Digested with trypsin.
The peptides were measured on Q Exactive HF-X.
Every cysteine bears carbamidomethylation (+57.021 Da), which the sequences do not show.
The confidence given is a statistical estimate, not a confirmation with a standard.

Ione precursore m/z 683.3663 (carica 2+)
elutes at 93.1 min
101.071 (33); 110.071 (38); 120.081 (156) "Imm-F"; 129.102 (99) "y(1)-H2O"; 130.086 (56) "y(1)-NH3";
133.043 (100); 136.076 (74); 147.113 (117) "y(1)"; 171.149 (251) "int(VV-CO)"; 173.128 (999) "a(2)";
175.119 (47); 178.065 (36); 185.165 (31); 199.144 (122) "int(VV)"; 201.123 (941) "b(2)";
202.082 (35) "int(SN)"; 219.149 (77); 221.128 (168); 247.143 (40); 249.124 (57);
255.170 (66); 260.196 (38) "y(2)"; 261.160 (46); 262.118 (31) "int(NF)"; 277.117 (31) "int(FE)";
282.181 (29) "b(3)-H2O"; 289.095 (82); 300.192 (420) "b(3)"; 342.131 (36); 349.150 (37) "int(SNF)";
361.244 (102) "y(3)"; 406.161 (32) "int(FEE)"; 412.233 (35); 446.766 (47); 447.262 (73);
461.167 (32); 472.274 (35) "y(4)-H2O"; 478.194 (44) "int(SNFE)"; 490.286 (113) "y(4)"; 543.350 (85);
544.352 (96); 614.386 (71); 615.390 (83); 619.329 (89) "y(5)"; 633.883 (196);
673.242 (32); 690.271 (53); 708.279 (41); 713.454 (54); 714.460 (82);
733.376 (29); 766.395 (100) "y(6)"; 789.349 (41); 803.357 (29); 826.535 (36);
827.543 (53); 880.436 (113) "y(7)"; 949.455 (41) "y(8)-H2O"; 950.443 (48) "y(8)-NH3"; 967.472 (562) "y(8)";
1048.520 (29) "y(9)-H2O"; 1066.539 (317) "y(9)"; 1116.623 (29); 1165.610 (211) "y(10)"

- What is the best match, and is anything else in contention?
  1. SIVVSNFEETIK: 0.99
Likely interfering peptide: TFCQLVAPTVVK (2+), giving b(2) 249.12, y(5) 543.35, y(6) 614.39, y(7) 713.45, y(8) 826.54